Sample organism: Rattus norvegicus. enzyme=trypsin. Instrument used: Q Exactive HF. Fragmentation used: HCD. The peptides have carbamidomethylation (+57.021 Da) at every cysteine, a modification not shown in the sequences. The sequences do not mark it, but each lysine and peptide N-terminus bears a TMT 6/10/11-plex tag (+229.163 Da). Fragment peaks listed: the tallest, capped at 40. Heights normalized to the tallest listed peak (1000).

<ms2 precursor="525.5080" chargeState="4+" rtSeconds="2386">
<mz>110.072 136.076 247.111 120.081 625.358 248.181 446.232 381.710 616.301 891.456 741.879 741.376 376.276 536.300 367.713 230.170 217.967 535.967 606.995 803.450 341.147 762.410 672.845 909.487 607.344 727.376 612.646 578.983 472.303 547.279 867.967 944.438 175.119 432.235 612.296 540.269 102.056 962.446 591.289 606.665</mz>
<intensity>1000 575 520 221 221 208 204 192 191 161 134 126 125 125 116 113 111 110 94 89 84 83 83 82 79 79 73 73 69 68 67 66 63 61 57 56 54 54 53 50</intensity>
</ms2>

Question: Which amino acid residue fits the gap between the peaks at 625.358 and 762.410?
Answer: With a residue mass of 137.059, histidine (H) matches the gap of 137.052.

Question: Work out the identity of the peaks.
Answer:
mz,ion
247.111,y2
625.358,b3
762.410,b4
381.710,b4++
891.456,b5
446.232,b5++
616.301,b8++
672.845,b9++
741.376,b10++
540.269,b11+++
607.344,b3-H2O
341.147,int(PQD)
591.289,int(PQDIH)
102.056,imm E
110.072,imm H
120.081,imm F
230.170,whole tag
741.879,b10++ isotope

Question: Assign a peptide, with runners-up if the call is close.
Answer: FFTHEPQDIHHFSPM
Confidence: 99%

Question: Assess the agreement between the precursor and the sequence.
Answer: Calc. m/z 525.5056, error +4.5 ppm.

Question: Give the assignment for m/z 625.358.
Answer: The signal at m/z 625.358 corresponds to b3, namely the first 3 residues (FFT), charge 1+.